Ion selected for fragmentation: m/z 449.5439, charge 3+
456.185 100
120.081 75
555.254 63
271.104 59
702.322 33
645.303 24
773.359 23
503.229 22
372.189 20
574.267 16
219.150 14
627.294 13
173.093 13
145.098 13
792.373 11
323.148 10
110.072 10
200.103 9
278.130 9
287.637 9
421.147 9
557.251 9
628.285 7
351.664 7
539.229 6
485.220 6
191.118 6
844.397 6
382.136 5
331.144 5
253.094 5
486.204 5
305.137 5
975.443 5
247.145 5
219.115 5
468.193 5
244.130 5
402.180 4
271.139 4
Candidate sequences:
- TAAQMAAFVGQHD 99%
Mods: none; Molecular formula: C57H87N17O19S; Theoretical neutral mass: 1345.6085 Da; Precursor mass error: +1.0 ppm; Matched intensity: 93%; Bond coverage: 9 of 12; Protein: Ankyrin repeat and MYND domain-containing protein 2 (ANKMY2, Q8IV38); Position in protein: 115-127; Protein's organism: Homo sapiens; Order not shown by the fragments: T1-A2, G10-Q11, H12-D13
Peak identities:
271.104	y2
456.185	y4
555.254	y5
278.130	y5(2+)
702.322	y6
351.664	y6(2+)
773.359	y7
844.397	y8
975.443	y9
173.093	b2
244.130	b3
372.189	b4
503.229	b5
574.267	b6
645.303	b7
792.373	b8
253.094	y2-18
382.136	y3-17
485.220	b5-18
486.204	b5-17
627.294	b7-18
145.098	a2
191.118	internal AF-28
200.103	internal AQ
219.115	internal AF
219.150	internal FV-28
247.145	internal FV
271.139	internal AAQ
323.148	internal GQH
331.144	internal AQM
402.180	internal AAQM
110.072	H immonium
120.081	F immonium

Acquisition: Source species: Homo sapiens. Fragmentation used: HCD.